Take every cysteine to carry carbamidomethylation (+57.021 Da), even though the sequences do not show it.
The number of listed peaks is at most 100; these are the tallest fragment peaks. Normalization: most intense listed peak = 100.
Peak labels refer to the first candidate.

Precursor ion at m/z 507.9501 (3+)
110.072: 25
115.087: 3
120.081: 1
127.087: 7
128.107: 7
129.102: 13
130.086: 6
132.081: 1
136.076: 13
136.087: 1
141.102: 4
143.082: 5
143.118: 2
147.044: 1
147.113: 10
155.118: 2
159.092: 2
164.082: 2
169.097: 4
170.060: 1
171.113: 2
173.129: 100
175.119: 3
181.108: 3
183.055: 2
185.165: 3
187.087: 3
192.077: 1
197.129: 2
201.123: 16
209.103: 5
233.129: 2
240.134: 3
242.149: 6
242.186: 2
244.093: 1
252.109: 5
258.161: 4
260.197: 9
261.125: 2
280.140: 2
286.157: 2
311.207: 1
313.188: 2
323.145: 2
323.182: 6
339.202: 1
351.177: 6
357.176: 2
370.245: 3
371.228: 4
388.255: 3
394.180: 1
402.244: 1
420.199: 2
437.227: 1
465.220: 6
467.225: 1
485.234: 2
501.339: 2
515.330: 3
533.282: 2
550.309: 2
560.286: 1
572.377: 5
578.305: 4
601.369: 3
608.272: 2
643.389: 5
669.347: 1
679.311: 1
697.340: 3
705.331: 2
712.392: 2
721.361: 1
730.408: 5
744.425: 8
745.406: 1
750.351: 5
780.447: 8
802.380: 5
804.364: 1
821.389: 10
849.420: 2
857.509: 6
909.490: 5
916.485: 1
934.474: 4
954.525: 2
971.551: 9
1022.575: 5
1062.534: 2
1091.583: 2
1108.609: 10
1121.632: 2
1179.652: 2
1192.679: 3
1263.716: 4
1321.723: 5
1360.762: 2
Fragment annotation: 147.113 (y1), 260.197 (y2), 388.255 (y3), 501.339 (y4), 572.377 (y5), 744.425 (y7), 857.509 (y8), 971.551 (y9), 1108.609 (y10), 1179.652 (y11), 1321.723 (y13), 201.123 (b2), 129.102 (y1-H2O), 130.086 (y1-NH3), 242.186 (y2-H2O), 370.245 (y3-H2O), 371.228 (y3-NH3), 954.525 (y9-NH3), 1091.583 (y10-NH3), 533.282 (b6-H2O), 467.225 (b10-NH3²⁺), 173.129 (a2), 115.087 (internal AA-CO), 143.082 (internal AA), 143.118 (internal VA-CO), 171.113 (internal VA), 181.108 (internal AH-CO), 209.103 (internal AH), 242.149 (internal LQ), 244.093 (internal GDA), 252.109 (internal HN), 280.140 (internal AAH), 313.188 (internal ALQ), 323.145 (internal AHN), 351.177 (internal AAAH), 357.176 (internal LGDA), 394.180 (internal AAHN), 110.072 (Imm-H)
Top candidate: TVAAAHNLGDALQLK
Assignment confidence: near certain
Competing matches: none close
Mods: none
Formula: C66H112N20O21
Share of listed intensity explained: 60%
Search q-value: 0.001
Observed mass: 1520.828 Da
Stretches of unproven order: T1-V2, G9-D10

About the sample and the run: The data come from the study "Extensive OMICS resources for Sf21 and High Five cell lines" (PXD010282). Species listed for the study: Spodoptera frugiperda and Trichoplusia ni. Sample details: strain: Sf21; material: cells; extract: tryptic peptides, high pH reversed-phase prefractionated; method: MaxQuant Andromeda peak list, HCD FTMS. Proteins were proteolysed with trypsin. Peaks come from MaxQuant's processed lists, in which most multiply charged fragments are given as 1+.